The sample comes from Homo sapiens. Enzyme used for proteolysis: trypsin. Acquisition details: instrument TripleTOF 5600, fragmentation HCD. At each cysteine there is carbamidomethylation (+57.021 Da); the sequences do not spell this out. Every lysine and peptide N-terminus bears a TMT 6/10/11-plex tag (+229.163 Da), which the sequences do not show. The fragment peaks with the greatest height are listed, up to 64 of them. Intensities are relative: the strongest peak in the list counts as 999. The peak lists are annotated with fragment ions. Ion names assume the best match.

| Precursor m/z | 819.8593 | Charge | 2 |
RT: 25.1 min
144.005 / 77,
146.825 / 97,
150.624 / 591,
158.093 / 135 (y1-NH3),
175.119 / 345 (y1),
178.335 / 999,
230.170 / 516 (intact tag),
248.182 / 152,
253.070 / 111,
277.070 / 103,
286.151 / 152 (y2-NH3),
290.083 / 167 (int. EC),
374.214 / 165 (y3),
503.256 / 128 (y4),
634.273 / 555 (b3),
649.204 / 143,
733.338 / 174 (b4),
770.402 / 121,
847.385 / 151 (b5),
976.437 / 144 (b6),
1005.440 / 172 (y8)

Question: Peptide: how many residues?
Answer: The peptide has 11 residues.

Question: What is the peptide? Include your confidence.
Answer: CEDVNECEAQR (prob. 0.99)

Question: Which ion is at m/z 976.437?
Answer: The signal at m/z 976.437 corresponds to b6, namely the first 6 residues (CEDVNE), charge 1+.